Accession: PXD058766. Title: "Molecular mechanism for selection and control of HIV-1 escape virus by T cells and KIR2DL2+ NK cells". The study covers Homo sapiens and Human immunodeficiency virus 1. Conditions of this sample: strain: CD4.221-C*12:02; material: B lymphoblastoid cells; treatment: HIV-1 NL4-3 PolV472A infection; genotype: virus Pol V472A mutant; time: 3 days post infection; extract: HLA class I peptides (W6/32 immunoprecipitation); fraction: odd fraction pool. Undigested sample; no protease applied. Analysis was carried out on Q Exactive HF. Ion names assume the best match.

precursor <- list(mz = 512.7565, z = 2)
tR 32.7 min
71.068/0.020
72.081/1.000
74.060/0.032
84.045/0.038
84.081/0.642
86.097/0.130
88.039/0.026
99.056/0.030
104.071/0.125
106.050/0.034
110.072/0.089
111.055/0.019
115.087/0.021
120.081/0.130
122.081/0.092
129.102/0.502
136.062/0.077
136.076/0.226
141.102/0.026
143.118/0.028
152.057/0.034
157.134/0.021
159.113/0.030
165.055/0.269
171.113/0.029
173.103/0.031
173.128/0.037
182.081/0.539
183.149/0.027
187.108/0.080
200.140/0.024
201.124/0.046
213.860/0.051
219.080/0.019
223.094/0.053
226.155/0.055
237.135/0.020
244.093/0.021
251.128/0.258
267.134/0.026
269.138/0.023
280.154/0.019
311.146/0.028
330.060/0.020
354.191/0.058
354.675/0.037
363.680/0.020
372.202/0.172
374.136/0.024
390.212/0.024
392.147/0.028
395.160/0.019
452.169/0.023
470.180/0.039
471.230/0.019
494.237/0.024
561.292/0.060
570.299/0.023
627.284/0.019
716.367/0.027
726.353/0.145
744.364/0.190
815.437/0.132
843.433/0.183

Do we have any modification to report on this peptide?
Modifications to report: none.

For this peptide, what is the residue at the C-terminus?
Residue: tyrosine (Y).

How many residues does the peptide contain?
Residue count: 9.

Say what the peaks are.
72.081,immonium V
84.045,immonium Q-NH3
88.039,immonium D
136.076,immonium Y
143.118,a2
171.113,b2
182.081,y1
363.680,b7-H2O++
471.230,internal ARDQ
570.299,b5
716.367,a7
726.353,b7-H2O
744.364,b7
815.437,a8
843.433,b8

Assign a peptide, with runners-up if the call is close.
VARDQSSVY
Probability: 0.98
Competing matches: none

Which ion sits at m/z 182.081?
The ion y1 accounts for m/z 182.081: the last residue (Y), charge 1+.